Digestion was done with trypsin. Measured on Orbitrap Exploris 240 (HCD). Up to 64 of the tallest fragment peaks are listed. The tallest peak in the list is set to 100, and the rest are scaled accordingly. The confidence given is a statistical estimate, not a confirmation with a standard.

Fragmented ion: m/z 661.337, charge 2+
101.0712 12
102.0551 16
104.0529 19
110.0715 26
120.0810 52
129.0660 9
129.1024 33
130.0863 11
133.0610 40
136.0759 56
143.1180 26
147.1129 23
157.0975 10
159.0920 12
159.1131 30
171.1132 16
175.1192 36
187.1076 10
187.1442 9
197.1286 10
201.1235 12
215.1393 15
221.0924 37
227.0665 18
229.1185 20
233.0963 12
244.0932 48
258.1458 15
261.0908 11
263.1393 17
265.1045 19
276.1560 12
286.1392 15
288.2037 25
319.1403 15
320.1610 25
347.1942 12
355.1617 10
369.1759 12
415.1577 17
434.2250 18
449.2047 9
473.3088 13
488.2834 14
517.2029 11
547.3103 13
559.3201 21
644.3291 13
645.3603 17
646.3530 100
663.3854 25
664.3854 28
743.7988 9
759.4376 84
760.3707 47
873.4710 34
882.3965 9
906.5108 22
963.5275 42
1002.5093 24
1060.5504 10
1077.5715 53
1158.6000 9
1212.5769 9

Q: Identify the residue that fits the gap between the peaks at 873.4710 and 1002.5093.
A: Gap 129.0383: glutamate (E), residue mass 129.0426.

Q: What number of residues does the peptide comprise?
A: Number of residues: 13.

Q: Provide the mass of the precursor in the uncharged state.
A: Multiplying (m/z − 1.00728) by 2 gives a neutral mass of 1320.659 Da.

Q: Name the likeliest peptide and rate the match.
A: YGVELDGDGLGVK - secure

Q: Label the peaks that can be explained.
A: imm E (102.06) | y1-H2O (129.10) | y1-NH3 (130.09) | imm Y (136.08) | y1 (147.11) | b2 (221.09) | internal GVE (286.14) | b3 (320.16) | b4 (449.20) | y5 (473.31) | y7 (645.36) | y9 (873.47) | y10 (1002.51) | y12 (1158.60)

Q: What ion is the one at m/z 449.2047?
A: Ion b4 is the peak at m/z 449.2047: the first 4 residues (YGVE), charge 1+.

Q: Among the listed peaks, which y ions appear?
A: y1, y5, y7, y9, y10 and y12.

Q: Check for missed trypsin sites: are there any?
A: None were missed.